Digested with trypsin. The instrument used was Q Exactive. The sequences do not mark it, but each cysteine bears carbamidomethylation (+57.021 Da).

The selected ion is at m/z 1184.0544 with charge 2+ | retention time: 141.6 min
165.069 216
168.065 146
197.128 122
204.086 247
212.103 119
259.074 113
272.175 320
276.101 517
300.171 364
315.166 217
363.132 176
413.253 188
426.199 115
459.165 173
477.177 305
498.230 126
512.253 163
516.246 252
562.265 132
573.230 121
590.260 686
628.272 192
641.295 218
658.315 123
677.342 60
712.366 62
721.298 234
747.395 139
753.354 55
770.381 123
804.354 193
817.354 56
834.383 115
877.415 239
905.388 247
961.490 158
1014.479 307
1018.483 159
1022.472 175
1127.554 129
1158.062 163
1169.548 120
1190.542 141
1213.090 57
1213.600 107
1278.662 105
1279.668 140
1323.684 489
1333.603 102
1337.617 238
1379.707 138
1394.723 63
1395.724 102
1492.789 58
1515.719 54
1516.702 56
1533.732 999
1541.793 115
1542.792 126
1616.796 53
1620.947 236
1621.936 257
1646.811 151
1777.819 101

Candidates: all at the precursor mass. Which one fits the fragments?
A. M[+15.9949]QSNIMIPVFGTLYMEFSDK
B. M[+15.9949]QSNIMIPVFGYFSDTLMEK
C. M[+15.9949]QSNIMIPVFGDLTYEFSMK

C. In terms of matched b and y ions, the counts are 11 for A, 11 for B and 14 for C.

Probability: 99%
Fragment annotation:
mz,ion
512.253,y4
641.295,y5 +E
804.354,y6 +Y
1018.483,y8 +LT
1190.542,y10 +GD
1337.617,y11 +F
1533.732,y13 +PV
1646.811,y14 +I
276.101,b2 +M[+15.9949]Q
363.132,b3 +S
477.177,b4 +N
590.260,b5 +I
721.298,b6 +M
834.383,b7 +I
1515.719,y13-H2O
1516.702,y13-NH3
212.103,b2-CH4SO
259.074,b2-NH3
459.165,b4-H2O
573.230,b5-NH3
770.381,b7-CH4SO
817.354,b7-NH3
562.265,a5
197.128,internal PV
315.166,internal SNI
516.246,internal PVFGD